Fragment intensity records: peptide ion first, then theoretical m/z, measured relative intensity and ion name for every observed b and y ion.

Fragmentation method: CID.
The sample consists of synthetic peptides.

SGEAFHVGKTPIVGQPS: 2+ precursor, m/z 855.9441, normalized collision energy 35
487.251 3.0 = y5
492.209 1.0 = b5
610.343 3.0 = y12++
612.822 1.0 = b12++
629.268 8.0 = b6
662.356 6.0 = b13++
683.878 2.0 = y13++
690.867 2.0 = b14++
697.388 11.0 = y7
719.396 2.0 = y14++
728.336 27.0 = b7
754.896 100.0 = b15++
783.917 1.0 = y15++
785.358 5.0 = b8
798.436 3.0 = y8
803.423 9.0 = b16++
812.428 1.0 = y16++
913.453 5.0 = b9
926.531 2.0 = y9
983.552 23.0 = y10
1014.500 7.0 = b10
1082.620 8.0 = y11
1219.679 6.0 = y12
1224.637 11.0 = b12
1323.706 19.0 = b13
1380.727 3.0 = b14
1508.786 14.0 = b15

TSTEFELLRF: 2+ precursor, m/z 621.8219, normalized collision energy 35
322.187 16.0 = y2
419.177 3.0 = b4
435.271 8.0 = y3
527.782 4.0 = y8++
539.282 100.0 = b9++
548.355 13.0 = y4
566.246 3.0 = b5
677.398 11.0 = y5
695.288 2.0 = b6
808.372 3.0 = b7
824.466 15.0 = y6
921.456 8.0 = b8
953.509 4.0 = y7
1054.557 7.0 = y8
1077.557 10.0 = b9

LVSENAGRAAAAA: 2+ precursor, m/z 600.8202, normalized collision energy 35
213.160 2.0 = b2
232.129 3.0 = y3
374.203 1.0 = y5
449.741 7.0 = b9++
485.259 23.0 = b10++
494.744 6.0 = y11++
520.778 58.0 = b11++
530.305 1.0 = y6
543.277 2.0 = b5
556.296 100.0 = b12++
587.326 5.0 = y7
614.314 1.0 = b6
658.363 2.0 = y8
772.406 3.0 = y9
827.437 4.0 = b8
898.474 4.0 = b9
901.449 1.0 = y10
969.511 16.0 = b10
988.481 9.0 = y11
1040.548 14.0 = b11

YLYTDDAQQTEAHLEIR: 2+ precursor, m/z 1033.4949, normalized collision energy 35
288.203 2.0 = y2
417.246 17.0 = y3
440.218 5.0 = b3
530.330 29.0 = y4
541.266 4.0 = b4
548.791 2.0 = y9++
612.820 2.0 = y10++
648.339 11.0 = y11++
656.293 7.0 = b5
667.389 63.0 = y5
705.852 22.0 = y12++
738.426 66.0 = y6
763.366 10.0 = y13++
771.320 14.0 = b6
813.890 44.0 = y14++
825.376 2.0 = b14++
842.357 7.0 = b7
867.468 39.0 = y7
889.897 2.0 = b15++
895.421 100.0 = y15++
951.963 6.0 = y16++
968.516 62.0 = y8
970.415 12.0 = b8
1096.575 57.0 = y9
1098.474 14.0 = b9
1199.521 5.0 = b10
1224.633 40.0 = y10
1295.670 64.0 = y11
1328.564 7.0 = b11
1399.601 8.0 = b12
1410.697 33.0 = y12
1525.724 21.0 = y13
1536.660 25.0 = b13
1626.772 11.0 = y14
1649.744 26.0 = b14
1778.787 19.0 = b15
1789.835 5.0 = y15
1891.871 17.0 = b16

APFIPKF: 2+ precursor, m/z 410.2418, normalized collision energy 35
166.086 7.0 = y1
169.097 14.0 = b2
252.663 5.0 = y4++
294.181 4.0 = y2
316.166 15.0 = b3
326.197 14.0 = y5++
327.702 5.0 = b6++
374.723 100.0 = y6++
391.234 62.0 = y3
429.250 16.0 = b4
504.318 15.0 = y4
526.302 2.0 = b5
651.386 44.0 = y5
654.397 7.0 = b6
748.439 1.0 = y6

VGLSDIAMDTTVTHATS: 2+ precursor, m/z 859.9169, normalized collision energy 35
270.181 3.6 = b3
278.135 1.8 = y3
357.213 7.1 = b4
409.206 7.1 = y8++
415.194 10.7 = y4
466.720 5.4 = y9++
472.240 19.6 = b5
516.241 32.2 = y5
532.240 3.6 = y10++
567.758 14.3 = y11++
585.324 33.9 = b6
615.310 23.2 = y6
624.300 10.7 = y12++
656.361 32.2 = b7
681.814 8.9 = y13++
716.357 30.3 = y7
721.353 30.3 = b14++
725.330 30.3 = y14++
756.872 60.7 = b15++
781.872 21.4 = y15++
787.402 55.4 = b8
807.396 87.5 = b16++
810.383 42.8 = y16++
817.405 62.5 = y8
902.429 32.2 = b9
932.432 60.7 = y9
1003.477 14.3 = b10
1063.472 69.6 = y10
1104.524 16.1 = b11
1134.510 100.0 = y11
1203.593 10.7 = b12
1247.594 21.4 = y12
1304.640 7.1 = b13
1362.621 23.2 = y13
1441.699 5.4 = b14
1449.653 19.6 = y14
1512.736 3.6 = b15
1562.737 5.4 = y15

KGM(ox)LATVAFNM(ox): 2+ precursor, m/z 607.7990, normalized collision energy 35
280.096 49.0 = y2
333.159 5.0 = b3
394.720 2.0 = b8++
427.165 54.0 = y3
446.243 11.0 = b4
468.255 9.0 = b9++
498.202 81.0 = y4
517.280 38.0 = b5
525.276 39.0 = b10++
597.270 19.0 = y5
618.328 18.0 = b6
698.318 27.0 = y6
717.396 100.0 = b7
769.355 7.0 = y7
788.433 100.0 = b8
882.439 3.0 = y8
935.502 89.0 = b9
1049.545 38.0 = b10
1086.496 3.0 = y10

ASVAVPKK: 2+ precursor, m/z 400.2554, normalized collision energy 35
147.113 5.0 = y1
159.076 12.0 = b2
258.145 11.0 = b3
275.208 1.0 = y2
321.221 52.0 = y6++
329.182 20.0 = b4
364.737 33.0 = y7++
372.261 93.0 = y3
428.250 10.0 = b5
471.329 42.0 = y4
525.303 2.0 = b6
542.366 100.0 = y5
641.434 37.0 = y6
653.398 2.0 = b7
728.466 3.0 = y7

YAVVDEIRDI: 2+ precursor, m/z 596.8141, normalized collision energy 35
235.108 39.0 = b2
247.129 8.0 = y2
334.176 44.0 = b3
403.230 27.0 = y3
433.245 24.0 = b4
473.753 9.0 = b8++
479.764 18.0 = y8++
515.282 3.0 = y9++
516.314 23.0 = y4
531.267 49.0 = b9++
548.271 16.0 = b5
645.357 21.0 = y5
677.314 9.0 = b6
760.384 95.0 = y6
790.398 16.0 = b7
859.452 100.0 = y7
946.499 23.0 = b8
958.520 53.0 = y8
1029.557 4.0 = y9
1061.526 10.0 = b9

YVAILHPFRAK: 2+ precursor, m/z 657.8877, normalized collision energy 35
263.139 15.0 = b2
334.176 29.0 = b3
374.251 3.0 = y3
378.219 6.0 = y6++
397.732 5.0 = b7++
434.761 6.0 = y7++
447.260 23.0 = b4
491.303 13.0 = y8++
521.319 4.0 = y4
526.822 46.0 = y9++
549.316 11.0 = b9++
560.344 11.0 = b5
576.356 7.0 = y10++
584.835 14.0 = b10++
618.372 100.0 = y5
697.403 43.0 = b6
755.431 90.0 = y6
794.456 2.0 = b7
868.515 44.0 = y7
941.524 3.0 = b8
981.599 7.0 = y8
1052.636 13.0 = y9
1097.625 4.0 = b9
1168.663 9.0 = b10

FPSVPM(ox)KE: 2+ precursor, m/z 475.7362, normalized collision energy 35
148.060 3.0 = y1
245.128 29.0 = b2
260.625 7.0 = y4++
276.155 7.0 = y2
332.160 5.0 = b3
402.210 100.0 = b7++
423.191 3.0 = y3
431.229 23.0 = b4
520.244 74.0 = y4
528.282 1.0 = b5
619.312 8.0 = y5
675.317 11.0 = b6
706.344 53.0 = y6
803.412 15.0 = b7